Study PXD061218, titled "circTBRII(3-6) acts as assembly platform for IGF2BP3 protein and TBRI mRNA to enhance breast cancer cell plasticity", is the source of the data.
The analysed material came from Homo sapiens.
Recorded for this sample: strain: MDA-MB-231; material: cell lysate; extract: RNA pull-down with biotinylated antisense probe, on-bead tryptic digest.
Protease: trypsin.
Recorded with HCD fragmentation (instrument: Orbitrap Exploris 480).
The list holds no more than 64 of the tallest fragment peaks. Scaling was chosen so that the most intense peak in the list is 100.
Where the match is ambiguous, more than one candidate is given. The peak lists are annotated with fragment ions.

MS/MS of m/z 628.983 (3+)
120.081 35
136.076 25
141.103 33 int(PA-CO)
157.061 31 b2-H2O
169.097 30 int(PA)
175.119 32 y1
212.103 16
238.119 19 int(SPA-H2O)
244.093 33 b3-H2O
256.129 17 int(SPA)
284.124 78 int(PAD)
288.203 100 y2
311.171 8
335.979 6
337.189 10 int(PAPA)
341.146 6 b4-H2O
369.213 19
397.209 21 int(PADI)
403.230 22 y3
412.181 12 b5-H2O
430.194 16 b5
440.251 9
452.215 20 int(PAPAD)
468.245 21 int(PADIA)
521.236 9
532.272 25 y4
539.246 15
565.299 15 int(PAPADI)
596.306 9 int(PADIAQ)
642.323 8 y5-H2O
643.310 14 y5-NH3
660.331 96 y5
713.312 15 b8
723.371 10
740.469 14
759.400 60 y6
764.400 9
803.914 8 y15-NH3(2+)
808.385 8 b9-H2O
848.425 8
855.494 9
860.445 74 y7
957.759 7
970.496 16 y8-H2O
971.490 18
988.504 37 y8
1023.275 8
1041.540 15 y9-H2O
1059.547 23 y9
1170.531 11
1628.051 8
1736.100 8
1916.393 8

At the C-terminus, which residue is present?
Arginine, written R.

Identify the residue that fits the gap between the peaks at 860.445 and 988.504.
The step is 128.059; glutamine (Q) has residue mass 128.059 and matches it.

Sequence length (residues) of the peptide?
It has 18 residues.

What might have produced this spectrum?
SSSPAPADIAQTVQEDLR
ID confidence: almost certain